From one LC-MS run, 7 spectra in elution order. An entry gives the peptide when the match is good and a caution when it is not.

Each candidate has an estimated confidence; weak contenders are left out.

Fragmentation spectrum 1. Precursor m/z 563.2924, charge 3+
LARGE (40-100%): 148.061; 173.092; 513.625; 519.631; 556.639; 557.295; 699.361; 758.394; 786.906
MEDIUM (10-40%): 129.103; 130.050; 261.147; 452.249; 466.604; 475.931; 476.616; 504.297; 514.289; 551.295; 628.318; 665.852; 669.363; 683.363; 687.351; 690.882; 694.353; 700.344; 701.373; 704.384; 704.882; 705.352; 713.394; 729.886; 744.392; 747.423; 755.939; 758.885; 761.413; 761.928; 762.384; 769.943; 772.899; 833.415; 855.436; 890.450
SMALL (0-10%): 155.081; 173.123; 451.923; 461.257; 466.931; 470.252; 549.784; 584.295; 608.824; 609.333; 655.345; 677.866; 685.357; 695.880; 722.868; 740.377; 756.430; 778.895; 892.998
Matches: {"KGPGPGGPGGAGVARGGAGGGP": "99%"}
Chemical formula: C70H114N26O23
Measured neutral mass: 1686.855 Da
Peak identities:
- y2-H2O, 155.08
- y2, 173.09
- b7, 551.30
- prec-H2O^3+, 557.30
- b15^2+, 608.82
- y8, 628.32
- b17^2+, 665.85
- b9-H2O, 687.35
- y9, 699.36
- b18^2+, 701.37
- b19^2+, 729.89
- b10-H2O, 744.39
- b20^2+, 758.39
- b10, 762.38
- b21^2+, 786.91
- b11, 833.42
- y11, 855.44
- b12, 890.45

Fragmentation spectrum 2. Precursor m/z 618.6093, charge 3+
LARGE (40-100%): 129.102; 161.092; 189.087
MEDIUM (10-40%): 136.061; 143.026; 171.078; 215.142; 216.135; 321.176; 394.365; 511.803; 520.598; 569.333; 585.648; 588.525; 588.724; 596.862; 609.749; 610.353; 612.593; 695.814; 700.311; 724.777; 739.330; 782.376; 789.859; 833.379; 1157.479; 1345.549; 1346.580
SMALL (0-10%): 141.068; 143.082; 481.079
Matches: {"TSSTSYNRGDSTFESKS": "90%"}
Chemical formula: C75H116N22O33
Measured neutral mass: 1852.806 Da
Peak identities:
- y3^2+, 161.09
- b2-H2O, 171.08
- b2, 189.09
- y2-H2O, 216.14
- y3, 321.18
- y12^2+, 695.81
- y13^2+, 739.33
- y14^2+, 789.86
- y15^2+, 833.38

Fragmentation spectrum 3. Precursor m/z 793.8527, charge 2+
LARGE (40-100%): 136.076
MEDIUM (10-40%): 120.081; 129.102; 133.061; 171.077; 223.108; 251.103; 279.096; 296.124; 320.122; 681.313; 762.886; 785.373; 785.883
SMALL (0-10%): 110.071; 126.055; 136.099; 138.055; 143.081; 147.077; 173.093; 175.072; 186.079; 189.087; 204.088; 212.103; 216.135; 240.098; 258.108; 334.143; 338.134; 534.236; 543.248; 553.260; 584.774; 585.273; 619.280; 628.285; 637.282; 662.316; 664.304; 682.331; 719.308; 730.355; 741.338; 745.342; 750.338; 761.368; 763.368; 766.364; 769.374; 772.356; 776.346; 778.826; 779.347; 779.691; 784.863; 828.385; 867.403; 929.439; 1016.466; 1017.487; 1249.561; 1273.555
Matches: {"SSYSKQFTSSTSYN": "99%"}
Chemical formula: C68H99N17O27
Measured neutral mass: 1585.691 Da
Peak identities:
- F immonium, 120.08
- y1, 133.06
- Y immonium, 136.08
- a2, 147.08
- TS-H2O internal, 171.08
- b2, 175.07
- TS internal, 189.09
- SK internal, 216.14
- SY-CO internal, 223.11
- SY internal, 251.10
- y2-NH3, 279.10
- y2, 296.12
- b3-H2O, 320.12
- b3, 338.13
- b10-H2O^2+, 543.25
- b5, 553.26
- b12-H2O^2+, 637.28
- b6-NH3, 664.30
- b6, 681.31
- b13-NH3^2+, 719.31
- y13-H2O^2+, 741.34
- y13^2+, 750.34
- b7, 828.39
- b8, 929.44
- b9, 1016.47
- y11, 1249.56
- b12-H2O, 1273.56

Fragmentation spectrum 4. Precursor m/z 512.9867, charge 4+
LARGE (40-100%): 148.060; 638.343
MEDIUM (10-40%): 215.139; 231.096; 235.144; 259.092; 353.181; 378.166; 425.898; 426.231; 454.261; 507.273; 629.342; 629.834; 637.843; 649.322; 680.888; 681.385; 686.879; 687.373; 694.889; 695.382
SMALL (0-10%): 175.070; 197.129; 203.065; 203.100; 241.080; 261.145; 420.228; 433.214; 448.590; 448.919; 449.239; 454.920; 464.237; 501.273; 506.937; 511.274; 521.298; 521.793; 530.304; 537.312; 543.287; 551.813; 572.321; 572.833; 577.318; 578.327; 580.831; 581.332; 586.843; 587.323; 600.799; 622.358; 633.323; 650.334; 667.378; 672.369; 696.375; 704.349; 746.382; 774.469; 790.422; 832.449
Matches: {"TEFMQDPDEEHLKKSSQ": "90%"}
Chemical formula: C86H133N23O33S
Measured neutral mass: 2047.918 Da
Peak identities:
- a2, 203.10
- b2, 231.10
- b3, 378.17
- y11^3+, 433.21
- y4, 449.24
- y9^2+, 543.29
- y10^2+, 600.80
- y11^2+, 649.32

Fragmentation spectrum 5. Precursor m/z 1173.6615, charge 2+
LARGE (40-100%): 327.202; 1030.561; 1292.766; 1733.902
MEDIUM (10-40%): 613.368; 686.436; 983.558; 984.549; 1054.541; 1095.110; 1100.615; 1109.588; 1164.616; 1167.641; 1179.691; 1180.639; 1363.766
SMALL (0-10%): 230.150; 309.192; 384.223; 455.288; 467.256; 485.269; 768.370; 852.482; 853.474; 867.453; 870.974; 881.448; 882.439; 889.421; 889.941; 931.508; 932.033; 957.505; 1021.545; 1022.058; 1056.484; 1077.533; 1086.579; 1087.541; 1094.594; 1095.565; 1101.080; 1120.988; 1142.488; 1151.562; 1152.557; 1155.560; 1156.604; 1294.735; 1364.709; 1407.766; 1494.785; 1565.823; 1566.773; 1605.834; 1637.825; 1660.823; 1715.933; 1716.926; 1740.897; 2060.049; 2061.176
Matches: {"SAKPTKPAASDLPVPAEGVRNIK": "90%"}
Chemical formula: C103H176N30O32
Measured neutral mass: 2345.308 Da
Peak identities:
- TK internal, 230.15
- KPT-H2O internal, 309.19
- KPT internal, 327.20
- b4, 384.22
- b5-H2O, 467.26
- b5, 485.27
- b6, 613.37
- y6, 686.44
- b9, 852.48
- y9, 983.56
- y20-NH3^2+, 1022.06
- y20^2+, 1030.56
- b11, 1054.54
- b22^2+, 1100.62
- b12, 1167.64
- y11, 1179.69
- y12, 1292.77
- b14, 1363.77
- y17-H2O, 1715.93
- y17-NH3, 1716.93

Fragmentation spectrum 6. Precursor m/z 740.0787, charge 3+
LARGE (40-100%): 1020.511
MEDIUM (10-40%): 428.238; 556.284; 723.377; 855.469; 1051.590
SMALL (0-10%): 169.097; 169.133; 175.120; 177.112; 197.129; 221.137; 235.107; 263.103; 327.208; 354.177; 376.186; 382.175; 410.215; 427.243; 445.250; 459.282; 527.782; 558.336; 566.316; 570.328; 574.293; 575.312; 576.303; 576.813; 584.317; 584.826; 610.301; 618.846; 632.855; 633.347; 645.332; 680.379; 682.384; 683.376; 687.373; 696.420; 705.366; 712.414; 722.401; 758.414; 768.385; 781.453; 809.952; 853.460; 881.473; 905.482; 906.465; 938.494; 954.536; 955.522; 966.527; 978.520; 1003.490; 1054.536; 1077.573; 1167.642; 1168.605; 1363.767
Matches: {"SAKPTKPAASDLPVPAEGVRNI": "90%"}
Chemical formula: C97H164N28O31
Measured neutral mass: 2217.214 Da
Peak identities:
- GVRN internal, 427.24
- y8^2+, 428.24
- b11^2+, 527.78
- y5, 558.34
- b12-H2O^2+, 575.31
- b12^2+, 584.32
- b13^2+, 632.86
- b14^2+, 682.38
- y6, 687.37
- b15-NH3^2+, 722.40
- y7, 758.41
- b8, 781.45
- y8, 855.47
- y9, 954.54
- y19^2+, 966.53
- b20-NH3^2+, 978.52
- y10, 1051.59
- b11, 1054.54
- b12, 1167.64
- b14, 1363.77

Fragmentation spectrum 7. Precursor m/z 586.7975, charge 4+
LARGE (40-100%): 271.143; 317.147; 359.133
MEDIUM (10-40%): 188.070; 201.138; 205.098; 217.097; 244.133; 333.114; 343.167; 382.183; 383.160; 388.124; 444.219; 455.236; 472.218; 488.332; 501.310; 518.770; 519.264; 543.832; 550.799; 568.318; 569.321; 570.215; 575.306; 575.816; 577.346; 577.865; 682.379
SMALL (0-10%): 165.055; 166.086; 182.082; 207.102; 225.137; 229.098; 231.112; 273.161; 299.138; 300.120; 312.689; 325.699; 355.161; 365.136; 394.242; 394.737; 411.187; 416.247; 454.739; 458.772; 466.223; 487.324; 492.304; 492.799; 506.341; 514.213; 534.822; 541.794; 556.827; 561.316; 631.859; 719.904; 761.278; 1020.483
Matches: {"RQLFHPEQLITGKEDAANNY": "75%", "RQIFHPEQLITGKEDAANNY": "10%"}
The sequence fits with Ile and with Leu.
Measured neutral mass: 2343.161 Da
Peak identities (top candidate):
- y1, 182.08
- b4^2+, 273.16
- b7^2+, 454.74
- b8^2+, 518.77
- b9^2+, 575.31
- b10^2+, 631.86
- b5, 682.38

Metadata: The sample was sourced from Homo sapiens. Healthy donors gave serum before a meal and 3, 5, 7 and 9 h after a meal to follow how microbiota-derived (non-human) peptides in the bloodstream change over time after food intake. Serum peptidomes were searched against a combined human and human-microbiota protein database. Recorded for this sample: material: blood serum; clinical group: healthy; extract: endogenous peptides (below 10 kDa ultrafiltrate, C18 desalted). Was there a digestion step? No, the peptides were measured without protease treatment. Instrument used: Q Exactive HF.